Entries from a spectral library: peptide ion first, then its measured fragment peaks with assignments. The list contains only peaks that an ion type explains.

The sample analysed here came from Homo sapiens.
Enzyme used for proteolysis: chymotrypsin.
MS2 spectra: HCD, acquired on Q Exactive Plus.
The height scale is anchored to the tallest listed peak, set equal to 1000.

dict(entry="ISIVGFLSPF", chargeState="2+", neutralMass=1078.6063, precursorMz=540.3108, msms={120.081: (270, "immonium F"), 129.102: (81, "internal-VG-CO"), 157.097: (78, "internal-VG"), 166.086: (130, "y1"), 173.129: (130, "a2"), 183.113: (19, "b2-H2O"), 185.092: (52, "internal-SP"), 201.123: (139, "b2"), 205.097: (40, "internal-GF"), 263.139: (1000, "y2"), 282.180: (25, "internal-SIV-H2O"), 296.196: (219, "b3-H2O"), 300.191: (15, "internal-SIV"), 304.166: (51, "internal-VGF"), 314.207: (175, "b3"), 318.182: (29, "internal-GFL"), 348.192: (19, "internal-FLS"), 350.172: (122, "y3"), 357.215: (26, "internal-SIVG"), 405.212: (44, "internal-GFLS"), 413.276: (21, "b4"), 417.251: (25, "internal-IVGF"), 445.244: (24, "y4-H2O"), 599.353: (41, "b6-H2O"), 617.370: (15, "b6")})
Probability correct: 99%

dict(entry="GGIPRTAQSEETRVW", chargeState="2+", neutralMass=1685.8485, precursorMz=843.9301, msms={205.097: (157, "y1"), 228.133: (73, "b3"), 304.164: (139, "y2"), 481.284: (109, "b5"), 561.313: (1000, "y4"), 683.838: (129, "b13-NH3++"), 690.355: (239, "y5"), 692.351: (936, "b13++"), 721.853: (491, "y12-NH3++"), 730.367: (288, "y12++"), 733.371: (72, "b14-NH3++"), 741.884: (393, "b14++"), 781.422: (115, "b8"), 834.923: (421, "parent-H2O++"), 835.419: (680, "parent-NH3++"), 906.436: (130, "y7"), 997.502: (248, "b10"), 1034.477: (57, "y8"), 1098.554: (110, "a11"), 1105.526: (121, "y9"), 1126.546: (802, "b11"), 1206.574: (189, "y10"), 1366.666: (131, "b13-NH3"), 1442.701: (208, "y12-NH3")})
Probability correct: 99%